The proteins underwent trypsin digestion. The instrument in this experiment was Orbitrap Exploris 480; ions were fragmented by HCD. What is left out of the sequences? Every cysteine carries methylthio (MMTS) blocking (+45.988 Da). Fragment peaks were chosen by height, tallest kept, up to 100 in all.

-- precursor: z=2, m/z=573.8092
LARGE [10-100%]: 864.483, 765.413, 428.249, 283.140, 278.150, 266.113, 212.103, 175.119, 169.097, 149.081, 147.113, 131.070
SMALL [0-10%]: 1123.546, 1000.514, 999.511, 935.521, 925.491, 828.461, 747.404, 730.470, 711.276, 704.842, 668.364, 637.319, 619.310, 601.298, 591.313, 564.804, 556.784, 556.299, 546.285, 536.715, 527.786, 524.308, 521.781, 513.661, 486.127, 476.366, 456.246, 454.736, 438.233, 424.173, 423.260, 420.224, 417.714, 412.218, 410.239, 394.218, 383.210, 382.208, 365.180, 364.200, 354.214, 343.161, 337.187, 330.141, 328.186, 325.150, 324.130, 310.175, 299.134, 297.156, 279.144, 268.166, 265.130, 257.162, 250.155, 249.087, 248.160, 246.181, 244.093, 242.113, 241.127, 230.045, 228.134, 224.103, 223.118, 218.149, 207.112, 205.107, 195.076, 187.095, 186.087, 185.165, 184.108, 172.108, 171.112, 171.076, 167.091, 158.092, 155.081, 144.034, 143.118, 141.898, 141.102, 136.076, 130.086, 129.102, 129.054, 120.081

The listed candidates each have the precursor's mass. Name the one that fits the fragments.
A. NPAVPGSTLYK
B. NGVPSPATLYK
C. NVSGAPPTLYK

Option A. Matching the b and y ions to the spectrum gives 13 for A, 5 for B and 5 for C.

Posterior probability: 99%
Assignments:
y1-H2O 129.102
y1-NH3 130.086
immonium Y 136.076
int PA-CO 141.102
int AV-CO 143.118
y1 147.113
int PG 155.081
int PA 169.097
int AV 171.112
a2 184.108
b2-NH3 195.076
b2 212.103
int PGS-H2O 224.103
int PGS 242.113
b3-H2O 265.130
b3-NH3 266.113
int PAV 268.166
b3 283.140
y2 310.175
int PGST 343.161
a4 354.214
b4-H2O 364.200
b4-NH3 365.180
b4 382.208
y7++ 383.210
y3 423.260
int PGSTL 456.246
y4 524.308
parent-H2O++ 564.804
int PGSTLY 619.310
y6 668.364
y7-H2O 747.404
y7 765.413
y8 864.483
y9 935.521
b10 1000.514